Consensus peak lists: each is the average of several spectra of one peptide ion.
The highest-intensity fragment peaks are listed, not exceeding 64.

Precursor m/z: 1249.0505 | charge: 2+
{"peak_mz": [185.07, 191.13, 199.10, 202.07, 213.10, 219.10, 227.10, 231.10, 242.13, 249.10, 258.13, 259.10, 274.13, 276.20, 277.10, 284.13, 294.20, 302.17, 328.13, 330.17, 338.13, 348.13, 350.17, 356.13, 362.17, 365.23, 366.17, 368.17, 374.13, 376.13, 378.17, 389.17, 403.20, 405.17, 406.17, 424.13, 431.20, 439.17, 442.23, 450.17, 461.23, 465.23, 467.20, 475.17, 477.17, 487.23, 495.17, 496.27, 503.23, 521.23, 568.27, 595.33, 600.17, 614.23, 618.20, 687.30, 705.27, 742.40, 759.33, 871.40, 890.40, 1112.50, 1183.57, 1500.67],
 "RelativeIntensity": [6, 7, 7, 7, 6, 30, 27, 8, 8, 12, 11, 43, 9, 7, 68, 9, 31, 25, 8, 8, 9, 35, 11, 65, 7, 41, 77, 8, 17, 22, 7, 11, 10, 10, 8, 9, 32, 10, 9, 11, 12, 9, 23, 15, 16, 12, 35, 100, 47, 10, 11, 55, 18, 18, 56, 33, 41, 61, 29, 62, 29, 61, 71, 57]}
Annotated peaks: 294.20 = y2 | 365.23 = y3 | 496.27 = y4 | 595.33 = y5 | 742.40 = y6 | 871.40 = y7 | 1183.57 = y10 | 1500.67 = y13 | 219.10 = b2 | 366.17 = b3 | 495.17 = b4 | 276.20 = y2-H2O | 202.07 = b2-NH3 | 348.13 = b3-H2O | 477.17 = b4-H2O | 191.13 = a2 | 338.13 = a3 | 467.20 = a4 | 1112.50 = y9 or b9
Call: FAM[Oxidation]EPEEFDSDALQEFVMAFK - firm, 99%
Modified residues: oxidation on M3
Monoisotopic mass: 2496.0865 Da
Matched intensity: 48%
Residues the ladder does not order: F1-A2, P5-F8, D9-D11, A12-Q14, F20-K21

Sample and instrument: The sample comes from Rattus norvegicus. The peptide ions were fragmented by CID. Fragments were measured at unit resolution, so match them within 0.5 m/z.